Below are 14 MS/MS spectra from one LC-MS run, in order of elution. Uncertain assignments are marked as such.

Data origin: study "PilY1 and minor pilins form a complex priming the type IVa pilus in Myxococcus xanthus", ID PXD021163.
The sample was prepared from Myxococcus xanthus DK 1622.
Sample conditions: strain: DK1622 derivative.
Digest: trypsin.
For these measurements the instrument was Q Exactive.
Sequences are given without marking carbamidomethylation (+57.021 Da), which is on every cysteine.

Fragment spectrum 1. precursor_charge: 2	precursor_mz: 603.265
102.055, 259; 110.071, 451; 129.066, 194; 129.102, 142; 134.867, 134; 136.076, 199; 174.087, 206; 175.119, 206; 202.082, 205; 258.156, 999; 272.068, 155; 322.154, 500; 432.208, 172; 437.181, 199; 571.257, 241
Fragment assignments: 258.156 -> y2-CH4SO; 322.154 -> y2; 110.071 -> immonium H; 102.055 -> immonium E; 174.087 -> a2; 175.119 -> y1; 202.082 -> b2; 437.181 -> y3
Peptide: NSTSEHIDM[Oxidation]R
Posterior probability: 0.90
Matched intensity: 71%
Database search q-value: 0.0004

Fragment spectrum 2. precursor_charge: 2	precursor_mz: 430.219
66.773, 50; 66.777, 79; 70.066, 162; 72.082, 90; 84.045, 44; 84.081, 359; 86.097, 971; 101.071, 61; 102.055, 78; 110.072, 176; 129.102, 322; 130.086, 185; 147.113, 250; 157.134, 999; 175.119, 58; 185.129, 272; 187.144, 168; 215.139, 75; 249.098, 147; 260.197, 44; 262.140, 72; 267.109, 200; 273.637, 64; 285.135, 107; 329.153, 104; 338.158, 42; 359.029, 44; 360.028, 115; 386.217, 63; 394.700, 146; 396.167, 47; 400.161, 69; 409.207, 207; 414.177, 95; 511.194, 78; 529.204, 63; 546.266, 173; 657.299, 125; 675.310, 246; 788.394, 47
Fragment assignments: 157.134 -> a2; 86.097 -> immonium L/I; 84.081 -> immonium K-NH3; 129.102 -> y1-H2O; 185.129 -> b2; 147.113 -> y1; 675.310 -> y5; 409.207 -> y3; 267.109 -> internal EH; 130.086 -> y1-NH3; 110.072 -> immonium H; 546.266 -> y4; 249.098 -> internal EH-H2O; 394.700 -> y6 2+; 657.299 -> y5-H2O; 285.135 -> internal HF; 329.153 -> y5-H2O 2+; 414.177 -> internal EHF; 102.055 -> immonium E; 262.140 -> y2; 400.161 -> internal HFD; 273.637 -> y4 2+; 529.204 -> internal EHFD; 396.167 -> internal EHF-H2O; 788.394 -> y6; 84.045 -> immonium E-H2O; 338.158 -> y5 2+
Peptide: ALEHFDK
Posterior probability: 0.99
Matched intensity: 84%
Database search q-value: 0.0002

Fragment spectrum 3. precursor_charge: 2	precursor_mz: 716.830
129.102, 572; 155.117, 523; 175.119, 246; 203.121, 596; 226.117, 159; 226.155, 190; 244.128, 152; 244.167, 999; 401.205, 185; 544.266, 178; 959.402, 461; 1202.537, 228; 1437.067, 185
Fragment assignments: 175.119 -> y1
Peptide: KSYAGTYDDAWR
Posterior probability: 0.60
Not ruled out: none of these, 0.40

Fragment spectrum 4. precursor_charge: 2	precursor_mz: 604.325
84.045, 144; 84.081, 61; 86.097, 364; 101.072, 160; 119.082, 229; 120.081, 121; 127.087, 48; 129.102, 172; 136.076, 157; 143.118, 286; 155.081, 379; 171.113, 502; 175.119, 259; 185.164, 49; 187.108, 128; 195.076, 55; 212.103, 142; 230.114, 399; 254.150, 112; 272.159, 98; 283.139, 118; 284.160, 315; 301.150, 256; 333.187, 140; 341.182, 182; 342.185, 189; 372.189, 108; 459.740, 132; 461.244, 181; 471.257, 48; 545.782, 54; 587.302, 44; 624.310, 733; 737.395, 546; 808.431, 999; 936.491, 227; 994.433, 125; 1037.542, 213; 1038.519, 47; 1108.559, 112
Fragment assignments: 808.431 -> y7; 624.310 -> y5; 737.395 -> y6; 171.113 -> b2; 230.114 -> internal TQ; 86.097 -> immonium L/I; 143.118 -> a2; 175.119 -> y1; 301.150 -> internal ATQ; 936.491 -> y8; 1037.542 -> y9; 461.244 -> y4; 101.072 -> immonium Q; 136.076 -> immonium Y; 84.045 -> immonium Q-NH3; 212.103 -> internal TQ-H2O; 333.187 -> y3; 459.740 -> y8-H2O 2+; 283.139 -> internal ATQ-H2O; 254.150 -> b3-H2O; 372.189 -> internal ATQA; 272.159 -> b3; 545.782 -> y10-H2O 2+; 471.257 -> b5
Peptide: VATQAIYQSAR
Posterior probability: 0.90
Matched intensity: 74%

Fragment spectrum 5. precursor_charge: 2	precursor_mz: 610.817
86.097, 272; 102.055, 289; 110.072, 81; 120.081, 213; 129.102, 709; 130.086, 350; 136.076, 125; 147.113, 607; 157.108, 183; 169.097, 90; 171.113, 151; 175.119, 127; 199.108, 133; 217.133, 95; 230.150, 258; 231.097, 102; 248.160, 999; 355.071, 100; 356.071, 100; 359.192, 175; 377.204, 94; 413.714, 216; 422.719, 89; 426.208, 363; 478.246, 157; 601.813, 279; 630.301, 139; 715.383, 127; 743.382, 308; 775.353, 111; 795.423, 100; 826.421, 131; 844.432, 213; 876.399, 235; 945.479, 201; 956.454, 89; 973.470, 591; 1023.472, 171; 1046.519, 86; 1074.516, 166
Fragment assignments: none made
Peptide: unidentified

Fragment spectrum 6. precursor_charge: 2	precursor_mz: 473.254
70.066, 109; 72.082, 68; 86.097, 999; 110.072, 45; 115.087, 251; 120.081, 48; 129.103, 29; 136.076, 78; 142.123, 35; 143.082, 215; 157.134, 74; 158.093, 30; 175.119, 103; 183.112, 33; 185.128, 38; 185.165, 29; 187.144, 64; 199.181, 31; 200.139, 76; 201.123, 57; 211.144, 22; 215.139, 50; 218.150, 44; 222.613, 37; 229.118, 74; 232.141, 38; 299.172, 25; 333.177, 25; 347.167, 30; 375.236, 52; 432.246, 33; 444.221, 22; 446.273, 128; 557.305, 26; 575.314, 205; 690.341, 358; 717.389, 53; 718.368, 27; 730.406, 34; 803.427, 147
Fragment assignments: 86.097 -> immonium L/I; 115.087 -> internal AA-CO; 143.082 -> internal AA; 575.314 -> y5; 446.273 -> y4; 175.119 -> y1; 157.134 -> internal LA-CO; 229.118 -> b2; 201.123 -> a2; 717.389 -> y7; 185.128 -> internal LA; 158.093 -> y1-NH3; 557.305 -> y5-H2O
Peptide: DLAAELASR
Posterior probability: 0.60
Not ruled out: ALDAELSAR, 0.10; none of these, 0.30
The fragments do not clearly separate these candidates.

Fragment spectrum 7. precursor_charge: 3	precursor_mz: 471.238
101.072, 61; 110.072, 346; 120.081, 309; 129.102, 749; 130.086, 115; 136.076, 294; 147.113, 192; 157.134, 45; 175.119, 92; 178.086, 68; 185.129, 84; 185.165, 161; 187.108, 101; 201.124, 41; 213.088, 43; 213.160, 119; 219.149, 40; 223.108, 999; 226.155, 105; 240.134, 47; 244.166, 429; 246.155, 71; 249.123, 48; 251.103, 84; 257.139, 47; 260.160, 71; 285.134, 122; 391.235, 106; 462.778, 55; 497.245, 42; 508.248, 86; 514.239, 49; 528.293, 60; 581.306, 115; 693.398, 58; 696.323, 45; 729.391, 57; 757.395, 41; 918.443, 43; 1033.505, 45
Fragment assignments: 223.108 -> a2; 129.102 -> y1-H2O; 244.166 -> y2; 110.072 -> immonium H; 120.081 -> immonium F; 136.076 -> immonium Y; 147.113 -> y1; 285.134 -> internal HF; 581.306 -> y9 2+; 130.086 -> y1-NH3; 391.235 -> y3; 226.155 -> y2-H2O; 251.103 -> b2; 101.072 -> immonium Q; 528.293 -> y4; 514.239 -> internal FTQH; 249.123 -> internal FT; 257.139 -> internal HF-CO; 1033.505 -> y8; 757.395 -> y6
Peptide: SYKEFTQHFPK
Posterior probability: 0.90
Matched intensity: 76%

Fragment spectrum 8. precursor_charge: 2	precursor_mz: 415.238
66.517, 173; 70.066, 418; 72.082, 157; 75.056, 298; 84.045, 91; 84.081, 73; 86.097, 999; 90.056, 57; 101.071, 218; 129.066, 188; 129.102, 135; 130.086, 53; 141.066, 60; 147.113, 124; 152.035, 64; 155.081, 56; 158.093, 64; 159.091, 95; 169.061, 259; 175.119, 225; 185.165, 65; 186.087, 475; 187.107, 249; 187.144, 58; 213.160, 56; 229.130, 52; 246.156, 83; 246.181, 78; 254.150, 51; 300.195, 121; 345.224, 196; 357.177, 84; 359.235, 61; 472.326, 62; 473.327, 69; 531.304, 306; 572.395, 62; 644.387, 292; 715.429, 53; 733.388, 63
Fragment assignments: 86.097 -> immonium L/I; 186.087 -> b2; 531.304 -> y4; 644.387 -> y5; 169.061 -> b2-NH3; 175.119 -> y1; 101.071 -> immonium Q; 345.224 -> y3; 72.082 -> immonium V; 159.091 -> immonium W; 84.045 -> immonium Q-NH3; 246.156 -> y2; 158.093 -> a2; 229.130 -> y2-NH3
Peptide: GQLWVAR
Posterior probability: 0.90
Matched intensity: 55%
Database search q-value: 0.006

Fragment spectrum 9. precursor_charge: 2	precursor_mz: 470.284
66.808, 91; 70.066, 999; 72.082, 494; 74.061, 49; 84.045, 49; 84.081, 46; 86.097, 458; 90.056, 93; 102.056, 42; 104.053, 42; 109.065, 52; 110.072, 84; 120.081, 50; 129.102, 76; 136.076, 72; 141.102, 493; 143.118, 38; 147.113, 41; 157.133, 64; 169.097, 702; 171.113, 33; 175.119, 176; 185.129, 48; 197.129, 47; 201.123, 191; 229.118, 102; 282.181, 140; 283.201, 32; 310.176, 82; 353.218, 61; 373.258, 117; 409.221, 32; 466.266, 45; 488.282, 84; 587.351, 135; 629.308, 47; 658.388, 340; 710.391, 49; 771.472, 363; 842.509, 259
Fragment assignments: 70.066 -> immonium P; 169.097 -> b2; 72.082 -> immonium V; 141.102 -> a2; 86.097 -> immonium L/I; 771.472 -> y7; 658.388 -> y6; 842.509 -> y8; 175.119 -> y1; 282.181 -> b3; 587.351 -> y5; 373.258 -> y3; 488.282 -> y4; 157.133 -> internal AL-CO; 353.218 -> b4; 185.129 -> internal AL; 143.118 -> internal AV-CO; 171.113 -> internal AV
Peptide: PALAVDVVR
Posterior probability: 0.90
Matched intensity: 78%

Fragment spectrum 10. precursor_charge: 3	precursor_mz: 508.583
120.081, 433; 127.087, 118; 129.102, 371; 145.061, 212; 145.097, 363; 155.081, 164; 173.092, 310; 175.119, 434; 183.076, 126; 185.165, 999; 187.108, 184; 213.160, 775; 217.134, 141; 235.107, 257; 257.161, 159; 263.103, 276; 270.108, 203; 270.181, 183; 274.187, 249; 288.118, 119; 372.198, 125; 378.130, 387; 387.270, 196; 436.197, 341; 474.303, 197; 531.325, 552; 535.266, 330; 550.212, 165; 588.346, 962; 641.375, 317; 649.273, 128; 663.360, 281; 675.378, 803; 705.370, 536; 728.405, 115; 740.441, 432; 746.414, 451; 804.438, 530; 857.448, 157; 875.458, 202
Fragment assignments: 588.346 -> y6; 675.378 -> y7; 531.325 -> y5; 746.414 -> y8; 175.119 -> y1; 120.081 -> immonium F; 378.130 -> internal DFD; 145.097 -> a2; 173.092 -> b2; 263.103 -> internal DF; 235.107 -> internal DF-CO; 274.187 -> y2; 145.061 -> internal SG; 270.108 -> b3-H2O; 875.458 -> y9; 474.303 -> y4; 387.270 -> y3; 550.212 -> b5; 155.081 -> b2-H2O; 257.161 -> y2-NH3; 857.448 -> y9-H2O; 288.118 -> b3; 728.405 -> y8-H2O
Peptide: ATDFDVEASGGSIVR
Posterior probability: 0.99
Matched intensity: 55%
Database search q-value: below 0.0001
Apparently also in the isolation window: LVVGLVGM[Oxidation]GR, 2+, precursor 508.80. Ions: 213.160 -> b2; 436.197 -> y4; 535.266 -> y5; 705.370 -> y7; 804.438 -> y8

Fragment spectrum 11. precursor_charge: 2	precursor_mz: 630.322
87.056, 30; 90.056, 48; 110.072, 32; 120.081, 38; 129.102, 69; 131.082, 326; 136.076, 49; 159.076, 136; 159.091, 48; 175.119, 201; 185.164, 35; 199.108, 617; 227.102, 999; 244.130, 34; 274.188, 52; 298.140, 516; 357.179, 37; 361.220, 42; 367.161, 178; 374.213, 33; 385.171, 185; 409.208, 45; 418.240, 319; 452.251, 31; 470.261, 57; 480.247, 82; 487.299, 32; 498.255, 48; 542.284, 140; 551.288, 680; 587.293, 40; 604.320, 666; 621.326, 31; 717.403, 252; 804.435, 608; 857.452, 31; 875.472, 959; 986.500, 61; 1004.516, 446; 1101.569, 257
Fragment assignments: 227.102 -> internal PE; 875.472 -> y8; 551.288 -> y10 2+; 604.320 -> y5; 199.108 -> internal PE-CO; 804.435 -> y7; 298.140 -> internal APE; 1004.516 -> y9; 131.082 -> a2; 418.240 -> y4; 1101.569 -> y10; 717.403 -> y6; 175.119 -> y1; 385.171 -> b4; 367.161 -> b4-H2O; 542.284 -> y10-H2O 2+; 159.076 -> b2; 986.500 -> y9-H2O; 274.188 -> y2; 159.091 -> immonium W; 498.255 -> internal PEASI; 361.220 -> y3; 587.293 -> y5-NH3; 357.179 -> a4; 244.130 -> internal GSV
Peptide: SAPEASIWGSVR
Posterior probability: 0.99
Matched intensity: 92%
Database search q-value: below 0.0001

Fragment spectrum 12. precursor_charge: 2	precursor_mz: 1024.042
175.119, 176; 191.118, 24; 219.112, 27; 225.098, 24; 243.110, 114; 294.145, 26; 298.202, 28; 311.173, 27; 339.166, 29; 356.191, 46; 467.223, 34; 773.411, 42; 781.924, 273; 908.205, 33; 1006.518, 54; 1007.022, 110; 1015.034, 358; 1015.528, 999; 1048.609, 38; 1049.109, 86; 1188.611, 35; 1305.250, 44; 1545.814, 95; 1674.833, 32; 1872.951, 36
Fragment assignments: 1015.528 -> parent-NH3 2+; 1015.034 -> parent-H2O 2+; 781.924 -> y12 2+; 175.119 -> y1; 243.110 -> b2; 1545.814 -> y12-NH3; 356.191 -> b3; 773.411 -> y12-NH3 2+; 1872.951 -> b15; 1188.611 -> y9-NH3; 467.223 -> b4-H2O; 1674.833 -> y13-NH3; 339.166 -> b3-NH3; 225.098 -> b2-H2O
Peptide: QNLEPLFEQYINNLRR
Posterior probability: 0.85
Not ruled out: none of these, 0.15
Matched intensity: 82%

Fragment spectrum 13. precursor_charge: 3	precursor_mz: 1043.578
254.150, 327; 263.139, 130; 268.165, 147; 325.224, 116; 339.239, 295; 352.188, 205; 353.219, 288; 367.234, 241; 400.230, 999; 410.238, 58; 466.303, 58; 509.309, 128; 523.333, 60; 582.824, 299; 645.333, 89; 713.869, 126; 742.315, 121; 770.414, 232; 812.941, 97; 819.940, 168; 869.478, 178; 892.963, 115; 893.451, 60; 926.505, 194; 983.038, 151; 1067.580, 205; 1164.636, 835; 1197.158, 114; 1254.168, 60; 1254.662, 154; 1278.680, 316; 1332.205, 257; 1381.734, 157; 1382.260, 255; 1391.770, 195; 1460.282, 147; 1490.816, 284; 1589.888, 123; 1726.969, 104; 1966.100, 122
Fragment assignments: 400.230 -> y4; 1164.636 -> y11; 254.150 -> internal PGV; 1278.680 -> y12; 582.824 -> y11 2+; 339.239 -> a4; 353.219 -> internal PGVV; 1490.816 -> y14; 1332.205 -> y26 2+; 367.234 -> b4; 770.414 -> b16 2+; 1067.580 -> y10; 1391.770 -> y13; 869.478 -> b18 2+; 819.940 -> b17 2+; 1381.734 -> y27 2+; 1254.662 -> y24 2+ 13C; 983.038 -> b20 2+; 268.165 -> b3; 509.309 -> internal PGVVGV; 1589.888 -> y15; 1726.969 -> y16; 645.333 -> b14 2+; 523.333 -> b6; 1254.168 -> y24 2+; 466.303 -> b5; 410.238 -> internal PGVVG
Peptide: IPGVVGVDAVMGGHLHVVLNPPQLLTDPAGR
Posterior probability: 0.90
Matched intensity: 78%
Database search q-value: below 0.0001

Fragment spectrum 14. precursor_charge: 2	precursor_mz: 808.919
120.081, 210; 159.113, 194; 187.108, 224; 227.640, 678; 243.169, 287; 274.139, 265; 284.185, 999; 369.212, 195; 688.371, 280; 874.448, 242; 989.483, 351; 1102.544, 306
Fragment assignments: 989.483 -> y9; 1102.544 -> y10; 688.371 -> y7; 274.139 -> b3; 874.448 -> y8; 187.108 -> b2; 369.212 -> b4-H2O; 159.113 -> a2
Peptide: SVSLQLDWGAAINSR
Posterior probability: 0.90
Matched intensity: 49%
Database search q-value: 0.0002